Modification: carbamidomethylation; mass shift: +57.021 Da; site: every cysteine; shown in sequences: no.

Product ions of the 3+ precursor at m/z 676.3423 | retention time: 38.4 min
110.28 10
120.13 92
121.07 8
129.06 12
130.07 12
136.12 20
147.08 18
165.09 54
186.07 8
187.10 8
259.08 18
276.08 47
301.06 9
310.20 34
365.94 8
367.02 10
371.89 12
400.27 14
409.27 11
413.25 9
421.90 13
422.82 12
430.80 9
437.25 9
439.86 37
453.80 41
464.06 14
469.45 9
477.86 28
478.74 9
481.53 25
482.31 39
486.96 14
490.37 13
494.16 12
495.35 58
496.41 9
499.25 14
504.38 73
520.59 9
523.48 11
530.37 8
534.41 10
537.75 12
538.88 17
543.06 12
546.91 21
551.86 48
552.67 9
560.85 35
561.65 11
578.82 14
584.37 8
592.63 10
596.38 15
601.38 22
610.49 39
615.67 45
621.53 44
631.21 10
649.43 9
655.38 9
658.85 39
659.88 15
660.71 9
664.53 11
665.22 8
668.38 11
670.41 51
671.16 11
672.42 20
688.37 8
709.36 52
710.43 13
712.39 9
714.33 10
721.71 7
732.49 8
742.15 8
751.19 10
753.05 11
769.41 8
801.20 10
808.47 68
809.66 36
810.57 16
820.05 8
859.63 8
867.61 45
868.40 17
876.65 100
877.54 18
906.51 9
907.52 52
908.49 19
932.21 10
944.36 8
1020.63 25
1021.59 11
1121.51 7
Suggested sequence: FQGGHNAGHTLVVGENVYK
Reliability: 0.99
Modifications: none
Molecular formula: C90H135N27O27
Calculated monoisotopic mass: 2026.0021 Da
Matched intensity: 47%
Bond coverage: 14 of 18
Measured neutral mass: 2026.005 Da
Annotated peaks: 120.13 = immonium F | 136.12 = immonium Y | 147.08 = y(1) | 276.08 = b(2) | 310.20 = y(2) | 409.27 = y(3) | 453.80 = b(9)++ | 499.25 = a(5) | 504.38 = b(10)++ | 551.86 = b(11)-H2O++ | 560.85 = b(11)++ | 610.49 = b(12)++ | 670.41 = prec-H2O+++ | 688.37 = b(14)++ | 709.36 = y(6) | 710.43 = y(6) iso1 | 712.39 = b(7) | 751.19 = y(14)++ | 753.05 = b(15)++ | 769.41 = b(8) | 808.47 = y(7) | 809.66 = y(7) iso1 | 859.63 = b(17)++ | 876.65 = y(17)++ | 906.51 = b(9) | 907.52 = y(8) | 908.49 = y(8) iso1 | 1020.63 = y(9) | 1021.59 = y(9) iso1 | 1121.51 = y(10)

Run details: Species listed for the study: Rhizobium sp. Leaf68 and Sphingomonas sp. Leaf257. Two leaf commensal bacteria, Sphingomonas Leaf257 and Rhizobium Leaf68, were recovered from Arabidopsis phyllosphere after mono- or co-colonization and their proteomes compared. Growth on agar served as a reference to in planta conditions. The aim was to test whether co-occurrence shifts proteome allocation. Peptides were produced with trypsin as the protease. The instrument in this experiment was Orbitrap Fusion; ions were fragmented by HCD. The fragment scans are low resolution (about ±0.5 m/z).